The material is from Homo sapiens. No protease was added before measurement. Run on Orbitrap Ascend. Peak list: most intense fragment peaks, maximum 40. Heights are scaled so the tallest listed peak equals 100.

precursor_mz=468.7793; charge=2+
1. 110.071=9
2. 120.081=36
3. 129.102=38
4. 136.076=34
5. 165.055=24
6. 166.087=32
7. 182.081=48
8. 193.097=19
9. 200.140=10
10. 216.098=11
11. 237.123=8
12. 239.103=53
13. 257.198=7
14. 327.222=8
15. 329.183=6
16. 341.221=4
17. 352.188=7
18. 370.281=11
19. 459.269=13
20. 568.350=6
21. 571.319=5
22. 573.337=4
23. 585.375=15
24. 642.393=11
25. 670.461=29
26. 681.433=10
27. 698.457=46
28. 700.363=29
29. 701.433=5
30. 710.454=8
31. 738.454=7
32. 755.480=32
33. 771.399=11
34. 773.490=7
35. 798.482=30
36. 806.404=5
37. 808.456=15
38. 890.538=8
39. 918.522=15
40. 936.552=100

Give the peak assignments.
y1	182.081
y2	239.103
y3	352.188
y7	808.456
b2	257.198
b3	370.281
b5	585.375
b6	698.457
b7	755.480
b5-NH3	568.350
b6-NH3	681.433
b6-NH3²⁺	341.221
b7-NH3	738.454
a6	670.461
precursor	936.552
int. ISQ	329.183
immonium Y	136.076

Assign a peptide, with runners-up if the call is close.
KKISQLGY
Reliability: high, 98%

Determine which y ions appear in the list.
y1, y2, y3 and y7.

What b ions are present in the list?
b2, b3, b5, b6 and b7.